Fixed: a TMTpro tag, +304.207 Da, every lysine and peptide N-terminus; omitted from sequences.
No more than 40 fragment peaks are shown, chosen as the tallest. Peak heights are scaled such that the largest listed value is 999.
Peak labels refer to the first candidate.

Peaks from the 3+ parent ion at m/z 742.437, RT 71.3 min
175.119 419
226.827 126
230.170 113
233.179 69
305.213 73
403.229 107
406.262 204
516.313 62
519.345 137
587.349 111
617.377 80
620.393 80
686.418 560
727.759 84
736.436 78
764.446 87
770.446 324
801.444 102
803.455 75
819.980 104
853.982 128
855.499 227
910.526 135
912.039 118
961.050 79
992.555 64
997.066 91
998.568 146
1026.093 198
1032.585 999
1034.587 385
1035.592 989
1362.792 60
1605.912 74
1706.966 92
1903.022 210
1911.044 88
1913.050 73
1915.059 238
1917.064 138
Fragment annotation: 175.119 [y1] | 403.229 [y3] | 516.313 [y4] | 587.349 [y5] | 686.418 [y6] | 801.444 [y7] | 617.377 [y8^2+] | 1362.792 [y9] | 1605.912 [y12] | 803.455 [y12^2+] | 1706.966 [y13] | 853.982 [y13^2+] | 910.526 [y14^2+] | 406.262 [b1] | 519.345 [b2] | 620.393 [b3] | 764.446 [b5] | 992.555 [b7] | 770.446 [b9^2+] | 819.980 [b10^2+] | 855.499 [b11^2+] | 912.039 [b12^2+] | 1026.093 [b14^2+] | 736.436 [precursor-H2O^3+] | 305.213 [whole tag]
Suggested sequence: TITGSVEKDVAIIDR (99%)
Mods: only the fixed ones; Formula: C85[13C]14H171N21[15N]4O31; Theoretical neutral mass: 2224.2924 Da; Intensity explained: 49%; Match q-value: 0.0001; Neutral mass: 2224.289 Da; Residues whose order the peaks leave open: G4-S5, I13-D14

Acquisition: Protease for the digest: trypsin. For these measurements the instrument was Orbitrap Fusion Lumos.